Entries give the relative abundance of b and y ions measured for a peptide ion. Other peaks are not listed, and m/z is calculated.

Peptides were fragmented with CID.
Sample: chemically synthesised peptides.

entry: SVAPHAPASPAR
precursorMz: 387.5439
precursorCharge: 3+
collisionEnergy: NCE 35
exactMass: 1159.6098
mzs: [172.108, 175.119, 187.108, 215.624, 246.156, 246.632, 251.143, 258.145, 282.150, 299.669, 335.188, 343.209, 355.198, 366.195, 403.717, 409.711, 430.241, 452.243, 458.238, 487.762, 492.257, 493.756, 501.278, 537.296, 563.294, 598.331, 660.346, 669.368, 731.383, 806.427, 818.416]
intensities: [1, 1, 13, 1, 1, 1, 1, 2, 1, 4, 1, 2, 1, 1, 15, 1, 1, 11, 1, 100, 1, 1, 1, 1, 1, 2, 1, 1, 1, 1, 1]
ion: ["y3++", "y1", "b2", "y4++", "y2", "b5++", "y5++", "b3", "b6++", "y6++", "y7++", "y3", "b4", "b8++", "y8++", "b9++", "y4", "y9++", "b10++", "y10++", "b5", "b11++", "y5", "y11++", "b6", "y6", "b7", "y7", "b8", "y8", "b9"]

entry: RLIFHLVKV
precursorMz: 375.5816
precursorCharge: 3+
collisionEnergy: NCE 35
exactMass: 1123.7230
mzs: [118.086, 123.594, 173.128, 229.670, 246.181, 270.192, 298.200, 334.206, 345.250, 371.734, 383.277, 390.748, 428.276, 440.282, 458.334, 484.818, 504.329, 530.345, 595.393, 667.404, 742.461, 780.488, 855.545, 879.556]
intensities: [8, 1, 4, 2, 21, 3, 32, 100, 27, 1, 18, 46, 1, 44, 51, 7, 51, 67, 8, 12, 1, 9, 1, 13]
ion: ["y1", "y2++", "y3++", "y4++", "y2", "b2", "y5++", "b5++", "y3", "y6++", "b3", "b6++", "y7++", "b7++", "y4", "y8++", "b8++", "b4", "y5", "b5", "y6", "b6", "y7", "b7"]

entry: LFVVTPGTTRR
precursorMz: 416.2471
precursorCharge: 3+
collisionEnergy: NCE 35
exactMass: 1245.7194
mzs: [166.114, 175.119, 216.638, 261.160, 267.161, 344.198, 360.228, 394.722, 432.268, 444.257, 459.297, 493.791, 560.344, 567.325, 590.337, 657.397, 714.419, 788.437, 916.514]
intensities: [1, 1, 1, 31, 1, 1, 7, 7, 1, 29, 1, 100, 2, 13, 1, 1, 1, 1, 1]
ion: ["y2++", "y1", "y3++", "b2", "y4++", "y6++", "b3", "y7++", "y3", "y8++", "b4", "y9++", "b5", "y10++", "y5", "b6", "b7", "y7", "b9"]

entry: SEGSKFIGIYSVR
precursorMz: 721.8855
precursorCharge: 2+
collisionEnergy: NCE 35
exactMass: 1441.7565
mzs: [217.082, 274.103, 274.187, 318.653, 347.698, 361.135, 361.219, 375.195, 404.240, 460.248, 489.230, 524.283, 541.779, 541.821, 585.295, 585.338, 613.848, 636.299, 637.367, 678.370, 694.388, 749.383, 806.404, 807.472, 919.488, 954.541, 1082.552, 1082.636, 1169.584, 1169.668, 1226.689, 1268.652, 1355.732]
intensities: [3, 3, 3, 1, 1, 14, 14, 2, 1, 1, 8, 25, 7, 7, 7, 7, 54, 23, 16, 13, 100, 22, 3, 66, 10, 92, 16, 16, 3, 3, 5, 3, 1]
ion: ["b2", "b3", "y2", "b6++", "y6++", "b4", "y3", "b7++", "y7++", "b9++", "b5", "y4", "b10++", "y9++", "b11++", "y10++", "y11++", "b6", "y5", "y12++", "y6", "b7", "b8", "y7", "b9", "y8", "b10", "y9", "b11", "y10", "y11", "b12", "y12"]

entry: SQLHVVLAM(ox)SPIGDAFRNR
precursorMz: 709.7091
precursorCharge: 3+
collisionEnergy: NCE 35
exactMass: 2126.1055
mzs: [216.098, 223.135, 283.158, 289.162, 329.182, 332.188, 389.235, 418.212, 445.263, 466.241, 498.271, 523.281, 541.787, 565.309, 590.313, 592.331, 640.314, 663.369, 664.378, 675.366, 675.833, 732.375, 732.879, 768.398, 777.462, 778.395, 781.909, 831.443, 835.417, 841.932, 848.499, 899.973, 919.983, 948.501, 956.515, 1020.544, 1045.554, 1082.566, 1132.586, 1279.621, 1292.703, 1349.725, 1464.752]
intensities: [4, 2, 1, 1, 3, 13, 1, 1, 2, 16, 2, 3, 3, 27, 2, 1, 5, 8, 16, 6, 27, 25, 25, 1, 10, 4, 100, 68, 2, 3, 10, 22, 2, 3, 30, 1, 1, 2, 1, 1, 1, 1, 3]
ion: ["b2", "y3++", "b5++", "y2", "b3", "y5++", "b7++", "y7++", "y3", "b4", "b9++", "y9++", "b10++", "b5", "b11++", "y4", "y11++", "y5", "b6", "b13++", "y12++", "y13++", "b14++", "b15++", "b7", "y6", "y14++", "y15++", "y7", "b16++", "b8", "y16++", "b17++", "y8", "y17++", "y18++", "y9", "b10", "y10", "y11", "b12", "b13", "b14"]

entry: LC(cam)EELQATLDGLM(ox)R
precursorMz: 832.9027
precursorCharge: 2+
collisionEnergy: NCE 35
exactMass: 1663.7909
mzs: [274.122, 322.154, 403.165, 411.213, 435.238, 446.731, 492.260, 532.207, 567.303, 607.287, 631.824, 645.291, 696.345, 720.371, 773.350, 776.361, 821.419, 844.387, 892.456, 945.435, 1020.514, 1058.519, 1133.598, 1173.546, 1230.567, 1262.641, 1343.651, 1391.683, 1490.687]
intensities: [6, 9, 7, 1, 4, 1, 50, 21, 1, 80, 1, 26, 5, 58, 40, 10, 78, 22, 100, 25, 66, 33, 29, 36, 5, 13, 11, 20, 5]
ion: ["b2", "y2", "b3", "y7++", "y3", "y8++", "y4", "b4", "y10++", "y5", "y11++", "b5", "y12++", "y6", "b6", "y13++", "y7", "b7", "y8", "b8", "y9", "b9", "y10", "b10", "b11", "y11", "b12", "y12", "b13"]

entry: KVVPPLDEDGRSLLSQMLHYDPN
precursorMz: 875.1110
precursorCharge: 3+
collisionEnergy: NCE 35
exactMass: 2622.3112
mzs: [261.176, 323.135, 327.239, 345.140, 375.231, 379.677, 424.292, 445.197, 497.266, 508.204, 509.227, 521.345, 525.777, 609.285, 634.429, 645.263, 647.344, 709.343, 749.456, 758.347, 760.428, 787.393, 803.944, 815.904, 878.498, 889.387, 933.493, 937.939, 990.035, 993.525, 995.452, 1017.446, 1050.547, 1051.994, 1058.565, 1100.521, 1104.478, 1140.096, 1149.047, 1197.610, 1198.581, 1206.648, 1217.562, 1246.136, 1248.115, 1293.680, 1330.646, 1406.764, 1417.678, 1519.848, 1630.801, 1874.870]
intensities: [1, 1, 7, 3, 1, 1, 1, 1, 1, 2, 1, 1, 1, 1, 2, 5, 3, 1, 5, 3, 14, 5, 3, 19, 1, 2, 4, 5, 14, 11, 5, 2, 3, 2, 17, 10, 5, 14, 100, 79, 58, 1, 2, 5, 12, 1, 1, 1, 1, 1, 1, 1]
ion: ["b5++", "y5++", "b3", "y3", "b7++", "y6++", "b4", "y7++", "b9++", "y4", "y8++", "b5", "b10++", "y10++", "b6", "y5", "b12++", "y12++", "b7", "y6", "b14++", "y13++", "b15++", "y14++", "b8", "y7", "b17++", "y16++", "b18++", "b9", "y17++", "y8", "b10", "y18++", "b19++", "y19++", "y9", "b20++", "y20++", "b21++", "y21++", "b11", "y10", "b22++", "y22++", "b12", "y11", "b13", "y12", "b14", "y14", "y16"]

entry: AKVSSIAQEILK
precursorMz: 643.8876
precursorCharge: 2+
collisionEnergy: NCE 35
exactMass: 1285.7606
mzs: [200.139, 260.197, 293.682, 299.208, 329.200, 351.213, 373.281, 386.240, 393.229, 451.271, 457.751, 473.272, 494.787, 502.324, 514.293, 544.322, 570.835, 586.356, 608.369, 630.382, 657.393, 701.419, 785.452, 814.503, 901.535, 914.494, 988.567, 1027.578, 1087.636, 1140.662]
intensities: [16, 7, 1, 19, 1, 1, 6, 7, 1, 1, 2, 6, 1, 10, 2, 3, 1, 20, 18, 18, 7, 54, 5, 27, 32, 9, 100, 17, 100, 24]
ion: ["b2", "y2", "b6++", "b3", "b7++", "y6++", "y3", "b4", "b8++", "y8++", "b9++", "b5", "y9++", "y4", "b10++", "y10++", "b11++", "b6", "y11++", "y5", "b7", "y6", "b8", "y7", "y8", "b9", "y9", "b10", "y10", "b11"]

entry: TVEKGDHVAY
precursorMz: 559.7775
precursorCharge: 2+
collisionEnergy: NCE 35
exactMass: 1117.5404
mzs: [182.081, 201.123, 253.118, 258.145, 330.166, 331.151, 352.187, 384.188, 395.198, 433.722, 458.261, 459.719, 469.241, 489.246, 509.254, 515.282, 604.273, 630.309, 661.294, 767.368, 789.389, 866.437, 918.432, 937.474]
intensities: [10, 5, 4, 1, 3, 2, 3, 18, 1, 26, 5, 8, 100, 9, 8, 5, 1, 3, 4, 11, 3, 8, 12, 4]
ion: ["y1", "b2", "y2", "b5++", "b3", "y6++", "y3", "b7++", "y7++", "b8++", "b4", "y8++", "b9++", "y4", "y9++", "b5", "y5", "b6", "y6", "b7", "y7", "b8", "y8", "b9"]

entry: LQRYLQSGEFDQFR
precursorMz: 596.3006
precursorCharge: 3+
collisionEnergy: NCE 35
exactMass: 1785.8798
mzs: [175.119, 199.629, 225.627, 242.150, 281.161, 283.140, 322.187, 398.251, 421.196, 450.246, 557.252, 561.314, 565.273, 611.814, 613.794, 669.328, 674.398, 695.325, 712.341, 733.357, 773.376, 802.457, 806.891, 837.405, 841.384, 889.489, 898.405, 946.510, 985.437, 1075.553, 1113.496, 1222.621, 1226.580, 1337.648, 1465.707]
intensities: [2, 1, 2, 6, 1, 1, 18, 7, 4, 30, 7, 12, 59, 11, 4, 10, 27, 6, 100, 12, 42, 30, 9, 10, 27, 8, 31, 7, 45, 12, 2, 1, 1, 1, 1]
ion: ["y1", "b3++", "y3++", "b2", "b4++", "y4++", "y2", "b3", "y6++", "y3", "y9++", "b4", "y4", "b10++", "y10++", "b11++", "b5", "y11++", "y5", "b12++", "y12++", "b6", "b13++", "y13++", "y6", "b7", "y7", "b8", "y8", "b9", "y9", "b10", "y10", "b11", "b12"]

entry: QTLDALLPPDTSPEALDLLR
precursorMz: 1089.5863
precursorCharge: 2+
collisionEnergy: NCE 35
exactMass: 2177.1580
mzs: [343.198, 401.287, 458.225, 516.314, 529.262, 615.322, 629.398, 642.346, 663.849, 700.435, 712.375, 755.430, 768.917, 825.459, 829.478, 852.483, 918.491, 926.531, 949.535, 1013.563, 1025.557, 1064.562, 1114.610, 1165.610, 1229.637, 1252.642, 1326.690, 1423.743, 1478.737, 1536.827, 1549.774, 1649.911, 1662.859, 1720.948, 1777.885, 1835.975, 1890.969]
intensities: [1, 1, 1, 1, 1, 1, 1, 3, 1, 1, 6, 15, 1, 1, 1, 1, 1, 2, 1, 2, 2, 1, 2, 1, 3, 1, 2, 100, 1, 6, 1, 1, 1, 1, 1, 1, 1]
ion: ["b3", "y3", "b4", "y4", "b5", "y11++", "y5", "b6", "y12++", "y6", "y13++", "b7", "y14++", "y15++", "y7", "b8", "y17++", "y8", "b9", "y9", "y19++", "b10", "y10", "b11", "y11", "b12", "y12", "y13", "b14", "y14", "b15", "y15", "b16", "y16", "b17", "y17", "b18"]